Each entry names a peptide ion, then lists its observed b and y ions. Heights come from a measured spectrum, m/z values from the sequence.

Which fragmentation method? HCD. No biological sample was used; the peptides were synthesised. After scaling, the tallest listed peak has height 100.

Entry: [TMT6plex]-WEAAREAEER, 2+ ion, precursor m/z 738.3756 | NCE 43
175.119   100 = y1
304.162   76 = y2
416.250   26 = b1
422.237   6 = b5^2
433.204   3 = y3
466.233   10 = y8^2
486.759   2 = b6^2
504.241   22 = y4
522.277   2 = b7^2
545.292   35 = b2
586.799   9 = b8^2
616.329   25 = b3
633.284   10 = y5
651.320   8 = b9^2
687.366   16 = b4
931.459   3 = y8
972.510   3 = b6
1172.590   6 = b8

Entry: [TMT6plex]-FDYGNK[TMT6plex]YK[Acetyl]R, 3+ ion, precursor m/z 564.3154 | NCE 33
175.119   39 = y1
345.224   4 = y2
377.239   7 = b1
433.276   3 = y4^2
490.298   2 = y5^2
492.266   75 = b2
508.288   4 = y3
518.809   5 = y6^2
592.329   28 = b6^2
600.340   100 = y7^2
655.329   5 = b3
657.854   11 = y8^2
673.861   24 = b7^2
712.350   5 = b4
758.914   28 = b8^2

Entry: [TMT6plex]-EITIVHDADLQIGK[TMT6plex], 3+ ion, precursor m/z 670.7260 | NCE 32
359.213   3 = b1
376.276   7 = y1
433.297   66 = y2
461.782   14 = b6^2
472.297   3 = b2
519.295   42 = b7^2
546.381   49 = y3
554.814   17 = b8^2
573.345   11 = b3
612.327   100 = b9^2
613.341   35 = y9^2
668.869   23 = b10^2
674.440   31 = y4
686.429   28 = b4
732.898   29 = b11^2
785.497   42 = b5
787.524   18 = y5
902.551   12 = y6
922.556   2 = b6
973.588   9 = y7
1037.583   1 = b7
1088.615   9 = y8
1223.647   2 = b9
1225.674   2 = y9

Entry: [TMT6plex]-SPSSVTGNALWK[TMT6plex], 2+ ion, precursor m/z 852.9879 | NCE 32
317.202   100 = b1
376.276   66 = y1
501.287   9 = b3
562.355   60 = y2
588.319   19 = b4
675.439   24 = y3
687.387   23 = b5
694.890   16 = y11^2
746.476   15 = y4
788.435   13 = b6
845.457   6 = b7
860.519   7 = y5
917.541   19 = y6
959.500   13 = b8
1018.588   26 = y7
1030.537   19 = b9
1117.657   6 = y8
1143.621   21 = b10
1204.689   5 = y9
1291.721   4 = y10
1329.700   9 = b11
1388.774   37 = y11